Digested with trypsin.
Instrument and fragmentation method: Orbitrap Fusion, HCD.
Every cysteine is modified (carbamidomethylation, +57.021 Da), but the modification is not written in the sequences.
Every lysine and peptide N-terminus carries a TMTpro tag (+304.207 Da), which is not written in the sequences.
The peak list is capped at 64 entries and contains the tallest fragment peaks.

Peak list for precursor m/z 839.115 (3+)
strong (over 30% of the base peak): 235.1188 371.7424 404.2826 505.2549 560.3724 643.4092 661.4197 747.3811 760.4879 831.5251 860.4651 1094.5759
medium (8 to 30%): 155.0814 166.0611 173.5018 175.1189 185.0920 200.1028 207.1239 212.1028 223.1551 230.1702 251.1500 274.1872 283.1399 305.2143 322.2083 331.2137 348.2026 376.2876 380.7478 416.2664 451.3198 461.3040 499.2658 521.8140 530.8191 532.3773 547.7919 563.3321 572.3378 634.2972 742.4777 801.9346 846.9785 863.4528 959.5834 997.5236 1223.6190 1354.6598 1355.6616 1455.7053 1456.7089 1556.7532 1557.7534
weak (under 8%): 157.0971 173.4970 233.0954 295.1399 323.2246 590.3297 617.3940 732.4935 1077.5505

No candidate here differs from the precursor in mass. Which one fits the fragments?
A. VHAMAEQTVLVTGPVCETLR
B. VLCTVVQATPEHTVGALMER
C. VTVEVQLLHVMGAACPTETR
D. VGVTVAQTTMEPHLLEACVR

Option D: VGVTVAQTTMEPHLLEACVR. b and y ions that find a matching peak: 2 for A, 2 for B, 2 for C and 21 for D.

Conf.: very strong, 99%
Interpreted peaks:
m/z 157.0971: internal GV
m/z 175.1189: y1
m/z 200.1028: internal AQ
m/z 207.1239: internal PH-CO
m/z 223.1551: internal HL-CO
m/z 233.0954: internal TM
m/z 235.1188: internal PH
m/z 251.1500: internal HL
m/z 274.1872: y2
m/z 305.2143: intact tag
m/z 348.2026: internal PHL
m/z 376.2876: a1
m/z 404.2826: b1
m/z 461.3040: b2
m/z 499.2658: y8++
m/z 505.2549: y4
m/z 532.3773: a3
m/z 547.7919: y9++
m/z 560.3724: b3
m/z 590.3297: internal PHLLE
m/z 634.2972: y5
m/z 643.4092: b4-H2O
m/z 661.4197: b4
m/z 732.4935: a5
m/z 742.4777: b5-H2O
m/z 747.3811: y6
m/z 760.4879: b5
m/z 831.5251: b6
m/z 860.4651: y7
m/z 959.5834: b7
m/z 997.5236: y8
m/z 1077.5505: y9-NH3
m/z 1094.5759: y9
m/z 1223.6190: y10
m/z 1354.6598: y11
m/z 1355.6616: y11 13C
m/z 1455.7053: y12
m/z 1456.7089: y12 13C
m/z 1556.7532: y13
m/z 1557.7534: y13 13C